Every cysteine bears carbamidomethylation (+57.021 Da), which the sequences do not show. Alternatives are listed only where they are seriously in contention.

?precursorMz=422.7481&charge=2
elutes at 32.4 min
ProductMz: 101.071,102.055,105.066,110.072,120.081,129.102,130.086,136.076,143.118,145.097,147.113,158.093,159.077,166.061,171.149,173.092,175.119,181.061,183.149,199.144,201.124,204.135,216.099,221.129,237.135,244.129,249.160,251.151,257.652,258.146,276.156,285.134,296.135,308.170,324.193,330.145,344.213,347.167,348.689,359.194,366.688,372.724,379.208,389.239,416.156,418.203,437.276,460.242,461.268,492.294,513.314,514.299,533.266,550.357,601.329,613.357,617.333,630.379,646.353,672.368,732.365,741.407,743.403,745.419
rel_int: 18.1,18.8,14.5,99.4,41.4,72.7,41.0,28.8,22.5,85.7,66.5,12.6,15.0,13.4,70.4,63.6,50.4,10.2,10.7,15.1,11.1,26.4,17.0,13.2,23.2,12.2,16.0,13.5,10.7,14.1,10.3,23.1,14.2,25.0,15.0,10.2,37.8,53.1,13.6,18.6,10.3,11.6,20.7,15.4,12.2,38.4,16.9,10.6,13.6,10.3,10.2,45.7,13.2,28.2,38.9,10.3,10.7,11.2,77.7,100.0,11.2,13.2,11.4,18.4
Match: VVGQSGLGK
Probability correct: 0.98
Monoisotopic mass: 843.4814 Da
Precursor error: +0.3 ppm
Share of listed intensity explained: 25%
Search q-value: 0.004
Cleavage: one end was not made by the enzyme
Marked peaks:
mz,ion
101.071,Imm-Q
129.102,y_1-H2O
130.086,y_1-NH3
147.113,y_1
171.149,a_2
199.144,b_2
204.135,y_2
461.268,y_5
646.353,y_7
745.419,y_8

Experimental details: The sample was digested using trypsin. MS2 fragmentation method: HCD.